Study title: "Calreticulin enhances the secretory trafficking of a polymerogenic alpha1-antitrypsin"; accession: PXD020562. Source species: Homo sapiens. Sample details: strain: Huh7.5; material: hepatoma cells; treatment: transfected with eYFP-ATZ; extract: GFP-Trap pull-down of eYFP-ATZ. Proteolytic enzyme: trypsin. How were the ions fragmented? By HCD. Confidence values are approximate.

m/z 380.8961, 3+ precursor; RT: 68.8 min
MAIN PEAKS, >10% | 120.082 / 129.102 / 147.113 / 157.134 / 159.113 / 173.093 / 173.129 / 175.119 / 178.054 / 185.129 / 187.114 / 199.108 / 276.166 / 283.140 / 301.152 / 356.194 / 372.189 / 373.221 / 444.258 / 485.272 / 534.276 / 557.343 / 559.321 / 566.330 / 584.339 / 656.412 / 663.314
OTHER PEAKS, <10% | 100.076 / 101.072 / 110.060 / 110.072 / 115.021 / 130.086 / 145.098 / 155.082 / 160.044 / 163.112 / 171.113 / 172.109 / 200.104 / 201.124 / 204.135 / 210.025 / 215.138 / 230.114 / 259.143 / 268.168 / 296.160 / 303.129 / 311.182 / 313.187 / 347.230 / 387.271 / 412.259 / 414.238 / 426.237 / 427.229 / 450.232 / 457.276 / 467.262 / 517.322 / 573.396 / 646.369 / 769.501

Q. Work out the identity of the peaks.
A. 101.072 (imm Q), 145.098 (a2), 155.082 (b2-H2O), 157.134 (int. AL-CO), 171.113 (int. PT-CO), 172.109 (int. QA-CO), 173.093 (b2), 175.119 (y1), 185.129 (int. AL), 187.114 (y3++), 199.108 (int. PT), 200.104 (int. QA), 230.114 (int. TQ), 259.143 (y2-NH3), 276.166 (y2), 283.140 (b3-H2O), 301.152 (b3), 313.187 (int. QAL), 356.194 (y3-NH3), 372.189 (b4), 373.221 (y3), 412.259 (y8-NH3++), 414.238 (int. TQAL), 427.229 (y4-NH3), 444.258 (y4), 457.276 (a5), 467.262 (b5-H2O), 485.272 (b5), 557.343 (y5), 566.330 (b6-H2O), 584.339 (b6), 656.412 (y6), 769.501 (y7)

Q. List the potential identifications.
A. ATQALVLAPTR - 0.99